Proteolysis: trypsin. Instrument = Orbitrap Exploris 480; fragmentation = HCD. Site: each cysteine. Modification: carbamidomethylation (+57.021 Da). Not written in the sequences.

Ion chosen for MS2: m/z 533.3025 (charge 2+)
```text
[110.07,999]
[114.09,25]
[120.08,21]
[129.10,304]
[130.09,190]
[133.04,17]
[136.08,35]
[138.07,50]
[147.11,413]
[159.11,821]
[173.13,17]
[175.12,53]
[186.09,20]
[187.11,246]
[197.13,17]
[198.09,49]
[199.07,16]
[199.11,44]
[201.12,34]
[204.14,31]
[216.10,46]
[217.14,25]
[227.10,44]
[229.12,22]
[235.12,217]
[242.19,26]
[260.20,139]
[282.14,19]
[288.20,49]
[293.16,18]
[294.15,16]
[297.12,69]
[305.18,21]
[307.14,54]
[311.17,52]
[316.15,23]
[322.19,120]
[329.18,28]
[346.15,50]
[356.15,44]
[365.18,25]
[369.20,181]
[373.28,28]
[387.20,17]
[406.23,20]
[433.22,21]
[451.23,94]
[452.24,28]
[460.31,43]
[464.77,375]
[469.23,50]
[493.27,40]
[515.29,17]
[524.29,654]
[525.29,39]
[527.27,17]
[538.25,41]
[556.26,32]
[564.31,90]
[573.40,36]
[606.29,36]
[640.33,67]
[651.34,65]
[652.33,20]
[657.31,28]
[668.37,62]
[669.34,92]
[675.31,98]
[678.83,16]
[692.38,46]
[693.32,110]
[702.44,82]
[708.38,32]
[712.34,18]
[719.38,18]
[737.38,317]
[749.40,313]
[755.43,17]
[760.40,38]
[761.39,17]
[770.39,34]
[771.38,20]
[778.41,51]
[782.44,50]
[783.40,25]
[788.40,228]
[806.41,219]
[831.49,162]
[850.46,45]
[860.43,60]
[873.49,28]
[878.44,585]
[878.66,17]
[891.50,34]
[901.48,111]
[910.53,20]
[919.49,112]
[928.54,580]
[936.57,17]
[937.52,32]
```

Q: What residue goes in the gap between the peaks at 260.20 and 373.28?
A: A residue mass of 113.08, that of leucine or isoleucine (L/I), matches the observed gap of 113.08.

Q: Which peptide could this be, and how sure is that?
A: HPEELSLLK
Certainty: very strong
Runners-up: none

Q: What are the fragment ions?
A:
* 110.07 = Imm-H
* 129.10 = y1-H2O
* 130.09 = y1-NH3
* 147.11 = y1
* 173.13 = internal LS-CO
* 199.11 = internal PE-CO
* 201.12 = internal LS
* 227.10 = internal PE
* 235.12 = b2
* 242.19 = y2-H2O
* 260.20 = y2
* 346.15 = b3-H2O
* 356.15 = internal PEE
* 373.28 = y3
* 460.31 = y4
* 464.77 = y8^2
* 469.23 = internal PEEL
* 524.29 = p-H2O^2
* 556.26 = internal PEELS
* 573.40 = y5
* 606.29 = b5
* 669.34 = internal PEELSL
* 675.31 = b6-H2O
* 693.32 = b6
* 702.44 = y6
* 778.41 = a7
* 788.40 = b7-H2O
* 806.41 = b7
* 831.49 = y7
* 891.50 = a8
* 901.48 = b8-H2O
* 910.53 = y8-H2O
* 919.49 = b8
* 928.54 = y8

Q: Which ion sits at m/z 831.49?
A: The m/z 831.49 peak is y7, meaning the last 7 residues (EELSLLK), charge 1+.

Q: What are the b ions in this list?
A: b2, b5, b6, b7 and b8.

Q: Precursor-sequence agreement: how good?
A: The theoretical value, m/z 533.3006, yields a relative error of +3.6 ppm.